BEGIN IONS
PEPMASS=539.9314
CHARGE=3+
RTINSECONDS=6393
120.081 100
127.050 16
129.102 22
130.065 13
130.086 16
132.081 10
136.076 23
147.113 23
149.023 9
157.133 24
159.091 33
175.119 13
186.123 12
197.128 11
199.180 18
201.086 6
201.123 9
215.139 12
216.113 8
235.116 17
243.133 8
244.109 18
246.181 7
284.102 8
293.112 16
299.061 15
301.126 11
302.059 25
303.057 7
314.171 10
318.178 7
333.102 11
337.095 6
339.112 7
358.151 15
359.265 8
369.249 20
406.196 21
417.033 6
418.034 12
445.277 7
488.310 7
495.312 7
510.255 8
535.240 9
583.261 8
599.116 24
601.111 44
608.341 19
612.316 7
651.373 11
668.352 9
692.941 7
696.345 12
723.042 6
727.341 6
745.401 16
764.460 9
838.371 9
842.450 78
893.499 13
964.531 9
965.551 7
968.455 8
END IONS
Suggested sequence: GDFGWNVPHYQGIK [90%]
Elemental formula: C76H104N20O20
Calculated monoisotopic mass: 1616.7736 Da
Error: -0.7 ppm
Intensity explained: 39%
Backbone bonds with an ion: 5 of 13
Neutral mass: 1616.772 Da
Stretches of unproven order: G1-V7, Q11-I13
Matched peaks:
* 120.081 = immonium F
* 129.102 = y1-H2O
* 130.086 = y1-NH3
* 136.076 = immonium Y
* 147.113 = y1
* 159.091 = immonium W
* 358.151 = internal GWN
* 445.277 = y4
* 583.261 = internal PHYQG
* 608.341 = y5
* 696.345 = internal PHYQGI
* 727.341 = b13-H2O++
* 745.401 = y6
* 842.450 = y7
Probable second peptide in the scan: IAELYELVK, 2+, precursor 539.31. Ions: y2 246.181, b3 314.171, y3 359.265, y4 488.310, y5 651.373, y6 764.460, y7 893.499, y8 964.531

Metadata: The origin of the sample is Schistosoma mansoni. Conditions of this sample: material: male posterior third (back end); time: adult, 45 days after mouse infection; sex: male. Cleavage enzyme: trypsin.